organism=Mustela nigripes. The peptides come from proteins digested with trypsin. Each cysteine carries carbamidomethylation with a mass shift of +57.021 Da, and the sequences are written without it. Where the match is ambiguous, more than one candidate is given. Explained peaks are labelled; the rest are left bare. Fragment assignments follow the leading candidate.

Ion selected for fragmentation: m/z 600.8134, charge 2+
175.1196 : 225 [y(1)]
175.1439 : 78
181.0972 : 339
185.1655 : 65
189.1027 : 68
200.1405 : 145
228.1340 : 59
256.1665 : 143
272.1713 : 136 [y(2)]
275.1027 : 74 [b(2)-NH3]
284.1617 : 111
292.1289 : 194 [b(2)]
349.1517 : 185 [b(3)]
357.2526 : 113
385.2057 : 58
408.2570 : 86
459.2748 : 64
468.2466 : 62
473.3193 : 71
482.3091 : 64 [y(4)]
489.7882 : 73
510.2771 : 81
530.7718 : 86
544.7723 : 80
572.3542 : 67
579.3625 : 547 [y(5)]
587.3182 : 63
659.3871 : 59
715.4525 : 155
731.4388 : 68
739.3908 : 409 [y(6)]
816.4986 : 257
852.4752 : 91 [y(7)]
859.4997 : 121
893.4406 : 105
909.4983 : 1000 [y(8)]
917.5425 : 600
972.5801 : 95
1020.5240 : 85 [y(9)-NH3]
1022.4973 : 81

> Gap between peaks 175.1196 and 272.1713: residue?
The match is proline (P): gap 97.0517, residue mass 97.0528.

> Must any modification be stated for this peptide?
Nope.

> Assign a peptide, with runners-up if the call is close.
YQGLCPPIPR (0.99)